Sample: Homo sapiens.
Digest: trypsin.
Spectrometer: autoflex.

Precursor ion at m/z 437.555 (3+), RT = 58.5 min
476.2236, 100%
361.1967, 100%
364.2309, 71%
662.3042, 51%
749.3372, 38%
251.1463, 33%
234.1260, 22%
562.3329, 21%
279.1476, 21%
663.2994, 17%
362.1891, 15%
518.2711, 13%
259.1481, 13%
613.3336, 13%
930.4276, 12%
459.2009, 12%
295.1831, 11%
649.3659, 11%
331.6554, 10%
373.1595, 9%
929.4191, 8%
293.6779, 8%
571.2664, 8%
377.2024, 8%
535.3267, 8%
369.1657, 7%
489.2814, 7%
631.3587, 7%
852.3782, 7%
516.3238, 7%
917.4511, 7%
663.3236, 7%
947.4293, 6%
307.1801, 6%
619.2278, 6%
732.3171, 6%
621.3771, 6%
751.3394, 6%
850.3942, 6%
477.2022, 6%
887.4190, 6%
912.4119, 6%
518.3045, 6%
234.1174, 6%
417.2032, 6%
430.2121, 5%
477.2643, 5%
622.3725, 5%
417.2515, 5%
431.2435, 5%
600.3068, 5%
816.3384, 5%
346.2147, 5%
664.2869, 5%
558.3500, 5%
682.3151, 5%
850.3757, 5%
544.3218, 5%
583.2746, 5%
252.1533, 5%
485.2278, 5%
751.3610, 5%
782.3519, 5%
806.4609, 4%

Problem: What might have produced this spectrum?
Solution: LHLPTSWDWR
Estimated probability: 99%

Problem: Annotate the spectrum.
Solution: b2 at 251.1463, y4++ at 331.6554, y2 at 361.1967, b3 at 364.2309, y3-NH3 at 459.2009, y3 at 476.2236, b5-H2O at 544.3218, b5 at 562.3329, b6-H2O at 631.3587, b6 at 649.3659, y4 at 662.3042, y5-NH3 at 732.3171, y5 at 749.3372, y6 at 850.3757, y7-H2O at 929.4191, y7 at 947.4293